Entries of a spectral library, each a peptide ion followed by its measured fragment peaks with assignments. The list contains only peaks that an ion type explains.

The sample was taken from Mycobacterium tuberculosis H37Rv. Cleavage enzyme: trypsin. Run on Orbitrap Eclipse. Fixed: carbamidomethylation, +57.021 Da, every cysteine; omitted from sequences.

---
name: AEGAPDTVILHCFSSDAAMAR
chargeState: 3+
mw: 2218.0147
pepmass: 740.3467
mz: [120.081, 173.092, 175.119, 201.087, 213.087, 258.109, 296.124, 301.152, 314.136, 329.148, 413.206, 519.272, 526.288, 626.765, 683.309, 721.332, 808.361, 839.908, 897.424, 897.918, 945.949, 955.432, 1009.976, 1115.464, 1252.522, 1365.605, 1478.696]
h: [9, 43, 23, 36, 13, 88, 9, 24, 20, 15, 18, 24, 21, 23, 15, 10, 17, 25, 12, 15, 100, 27, 38, 59, 59, 33, 12]
ion: ["imm. F", "a2", "y1", "b2", "int PD", "b3", "int PDT-18", "a4", "int PDT", "b4", "int PDTV", "y5", "int PDTVI", "y11(2+)", "y12(2+)", "y7", "y8", "y15(2+)", "y16(2+)", "y16(2+) M+1", "y17(2+)", "y9", "y19(2+)", "y10", "y11", "y12", "y13"]
Est. probability: 0.99

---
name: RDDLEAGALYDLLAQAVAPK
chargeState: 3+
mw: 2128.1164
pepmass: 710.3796
mz: [129.102, 130.087, 136.076, 147.113, 169.097, 200.104, 201.124, 226.156, 229.118, 243.133, 244.166, 315.204, 339.204, 379.178, 392.184, 414.273, 414.696, 485.311, 610.284, 613.366, 629.293, 684.404, 700.327, 757.350, 797.490, 800.389, 828.388, 858.437, 910.573, 913.474, 941.469, 1025.601, 1104.536, 1188.660, 1189.662, 1219.561, 1332.645]
h: [25, 9, 40, 15, 10, 9, 16, 10, 11, 12, 60, 53, 28, 11, 19, 14, 22, 11, 12, 19, 19, 65, 8, 25, 48, 16, 100, 11, 10, 15, 66, 34, 12, 15, 16, 70, 26]
ion: ["y1-18", "y1-17", "imm. Y", "y1", "int AP", "int AQ", "int DL-28", "y2-18", "int DL", "int LE", "y2", "y3", "int AVAP", "b7(2+)", "int LYD", "y4", "b8(2+)", "y5", "b11(2+)", "y6", "b5", "y7", "b6", "b7", "y8", "a8", "b8", "b16(2+)", "y9", "a9", "b9", "y10", "b10", "y11", "y11 M+1", "b11", "b12"]
Est. probability: 0.99

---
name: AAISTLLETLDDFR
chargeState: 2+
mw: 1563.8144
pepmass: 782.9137
mz: [115.086, 120.080, 143.081, 173.128, 175.119, 185.129, 201.123, 215.139, 256.166, 284.161, 302.172, 322.188, 325.187, 343.198, 415.254, 426.235, 437.215, 444.246, 529.336, 539.320, 552.243, 557.331, 665.321, 766.374, 877.407, 895.417, 990.493, 1008.501, 1103.584, 1121.584, 1222.634, 1291.657, 1309.665]
h: [4, 9, 6, 4, 8, 4, 9, 6, 19, 15, 5, 58, 5, 9, 4, 20, 18, 10, 4, 12, 12, 8, 19, 48, 13, 71, 6, 100, 4, 45, 31, 4, 53]
ion: ["a2", "imm. F", "b2", "int IS-28", "y1", "int AI", "int IS", "int TL", "b3", "int IST-18", "int IST", "y2", "b4-18", "b4", "int ISTL", "b5-18", "y3", "b5", "a6", "b6-18", "y4", "b6", "y5", "y6", "y7-18", "y7", "y8-18", "y8", "y9-18", "y9", "y10", "y11-18", "y11"]
Est. probability: 0.99

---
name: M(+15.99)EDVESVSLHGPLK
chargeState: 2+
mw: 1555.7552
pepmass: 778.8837
mz: [110.071, 129.102, 147.113, 213.088, 249.091, 259.075, 277.086, 328.114, 357.251, 392.114, 414.272, 491.185, 551.332, 751.447, 937.549, 1066.589]
h: [33, 41, 43, 26, 39, 26, 56, 44, 31, 100, 85, 21, 69, 43, 60, 57]
ion: ["imm. H", "y1-18", "y1", "b2-64", "a2", "b2-18", "b2", "b3-64", "y3", "b3", "y4", "b4", "y5", "y7", "y9", "y10"]
Est. probability: 0.99